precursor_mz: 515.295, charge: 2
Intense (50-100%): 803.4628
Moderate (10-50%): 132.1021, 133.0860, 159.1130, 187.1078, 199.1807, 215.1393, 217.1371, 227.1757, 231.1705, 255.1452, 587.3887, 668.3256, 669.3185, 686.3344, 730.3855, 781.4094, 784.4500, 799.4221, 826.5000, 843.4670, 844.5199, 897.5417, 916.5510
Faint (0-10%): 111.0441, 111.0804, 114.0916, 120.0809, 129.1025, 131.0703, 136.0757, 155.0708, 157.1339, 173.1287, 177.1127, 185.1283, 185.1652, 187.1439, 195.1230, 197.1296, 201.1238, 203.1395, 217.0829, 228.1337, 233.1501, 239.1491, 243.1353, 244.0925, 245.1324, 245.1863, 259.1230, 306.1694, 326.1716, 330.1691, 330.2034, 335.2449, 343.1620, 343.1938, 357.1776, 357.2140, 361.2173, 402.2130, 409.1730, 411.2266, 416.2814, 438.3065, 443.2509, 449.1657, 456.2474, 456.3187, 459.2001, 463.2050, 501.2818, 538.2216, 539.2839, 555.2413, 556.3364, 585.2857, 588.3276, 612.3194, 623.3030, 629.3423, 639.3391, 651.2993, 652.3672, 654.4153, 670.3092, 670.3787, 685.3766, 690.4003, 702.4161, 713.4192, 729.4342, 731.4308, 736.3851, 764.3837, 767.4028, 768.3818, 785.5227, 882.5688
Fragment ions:
y1 132.1021
y2 231.1705
b2 243.1353
b3 357.1776
b4 456.2474
b5 585.2857
b6 686.3344
b7 799.4221
y1-H2O 114.0916
y5-H2O 556.3364
b6-H2O 668.3256
b6-NH3 669.3185
b7-H2O 781.4094
a2 215.1393
VET internal 330.1691
ENV internal 343.1620
VETL internal 443.2509
Best hit: IENVETLVL (confident)
Modifications: none; Chemical formula: C46H80N10O16; Theoretical neutral mass: 1028.5754 Da; Intensity explained: 23%; Cleavages seen: 7 of 8; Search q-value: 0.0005; Order not shown by the fragments: I1-E2

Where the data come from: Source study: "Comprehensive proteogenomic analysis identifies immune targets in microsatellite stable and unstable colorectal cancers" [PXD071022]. Species of origin: Homo sapiens. Recorded for this sample: material: primary tumor tissue (colon); clinical group: colorectal adenocarcinoma; extract: HLA class I peptides (W6/32 immunoprecipitation). Data were acquired on peptides that had not been treated with a protease. The spectra were recorded on Orbitrap Ascend.